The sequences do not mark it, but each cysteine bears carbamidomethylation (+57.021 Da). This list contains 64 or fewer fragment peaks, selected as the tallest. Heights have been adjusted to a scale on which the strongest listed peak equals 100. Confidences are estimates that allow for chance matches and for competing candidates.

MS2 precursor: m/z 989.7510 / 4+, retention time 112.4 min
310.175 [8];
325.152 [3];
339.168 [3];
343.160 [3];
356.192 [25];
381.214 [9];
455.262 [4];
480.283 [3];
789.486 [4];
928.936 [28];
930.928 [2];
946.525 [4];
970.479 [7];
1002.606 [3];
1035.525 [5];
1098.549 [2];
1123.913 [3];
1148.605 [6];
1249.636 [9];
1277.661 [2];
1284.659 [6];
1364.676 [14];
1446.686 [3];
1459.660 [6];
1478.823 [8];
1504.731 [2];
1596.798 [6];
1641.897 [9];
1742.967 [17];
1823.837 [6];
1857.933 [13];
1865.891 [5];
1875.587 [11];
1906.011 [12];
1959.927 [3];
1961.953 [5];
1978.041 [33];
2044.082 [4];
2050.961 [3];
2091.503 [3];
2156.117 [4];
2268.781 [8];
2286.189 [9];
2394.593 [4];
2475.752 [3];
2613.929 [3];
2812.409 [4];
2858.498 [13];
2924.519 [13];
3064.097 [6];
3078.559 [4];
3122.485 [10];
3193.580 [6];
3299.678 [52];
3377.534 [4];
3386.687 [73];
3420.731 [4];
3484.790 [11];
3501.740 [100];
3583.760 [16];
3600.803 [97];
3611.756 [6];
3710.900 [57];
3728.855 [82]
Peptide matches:
#1 NIQVDSPYDISRAPDELHYTYLDTFGRPVIVAYK (prob. 0.99)
Modified residues: none | Precursor error: -1.1 ppm | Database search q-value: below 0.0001
Fragment ions: 310.175 y2 | 381.214 y3 | 480.283 y4 | 789.486 y7 | 1002.606 y9 | 1478.823 y13 | 1641.897 y14 | 1742.967 y15 | 1906.011 y16 | 2156.117 y18 | 1284.659 y22++ | 2924.519 y25 | 3299.678 y28 | 3386.687 y29 | 3501.740 y30 | 3600.803 y31 | 3728.855 y32 | 356.192 b3 | 455.262 b4 | 2050.961 b18 | 3583.760 y31-NH3 | 3710.900 y32-H2O | 339.168 b3-NH3 | 343.160 internal QVD

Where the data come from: The sample derives from Rattus norvegicus. Digestion: trypsin. Which instrument? Q Exactive.